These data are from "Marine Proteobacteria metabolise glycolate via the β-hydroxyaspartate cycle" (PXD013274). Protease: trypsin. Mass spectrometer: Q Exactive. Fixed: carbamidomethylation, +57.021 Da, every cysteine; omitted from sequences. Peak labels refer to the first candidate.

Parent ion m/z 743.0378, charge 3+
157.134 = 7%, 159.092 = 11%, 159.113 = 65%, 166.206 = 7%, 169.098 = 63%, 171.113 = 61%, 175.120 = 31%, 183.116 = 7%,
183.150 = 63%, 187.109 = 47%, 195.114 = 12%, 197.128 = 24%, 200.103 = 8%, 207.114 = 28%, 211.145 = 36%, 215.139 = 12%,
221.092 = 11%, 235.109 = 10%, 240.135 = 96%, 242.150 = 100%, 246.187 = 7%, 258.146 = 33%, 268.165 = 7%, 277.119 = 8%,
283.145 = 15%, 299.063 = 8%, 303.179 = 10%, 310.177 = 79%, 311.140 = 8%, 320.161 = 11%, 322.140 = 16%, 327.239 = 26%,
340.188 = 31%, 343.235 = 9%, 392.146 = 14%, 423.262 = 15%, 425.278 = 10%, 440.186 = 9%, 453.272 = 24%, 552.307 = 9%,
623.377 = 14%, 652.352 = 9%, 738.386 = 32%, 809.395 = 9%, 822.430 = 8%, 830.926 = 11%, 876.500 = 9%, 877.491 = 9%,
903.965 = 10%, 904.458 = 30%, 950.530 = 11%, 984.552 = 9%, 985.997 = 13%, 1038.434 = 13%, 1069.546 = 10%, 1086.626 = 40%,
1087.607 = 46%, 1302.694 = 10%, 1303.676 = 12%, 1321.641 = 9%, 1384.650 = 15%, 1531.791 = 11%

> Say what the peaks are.
y2: 310.177
y3: 423.262
y4: 552.307
y5: 738.386
y7: 950.530
y8: 1087.607
y10: 1302.694
y14^2: 903.965
b2: 187.109
b3: 258.146
b2-H2O: 169.098
b3-H2O: 240.135
a2: 159.113
int. SAY: 322.140
int. FED: 392.146
int. YFE: 440.186
imm W: 159.092

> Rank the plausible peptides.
{"VSAYFEDLSQHLVWEIYK": "99%"}

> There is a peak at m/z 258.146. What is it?
The signal at m/z 258.146 is annotated b3: the first 3 residues (VSA), charge 1+.

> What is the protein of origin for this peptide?
Sulfotransferase family protein (Pden_1858, A1B361), residues 222 to 239.

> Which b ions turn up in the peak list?
b2 and b3.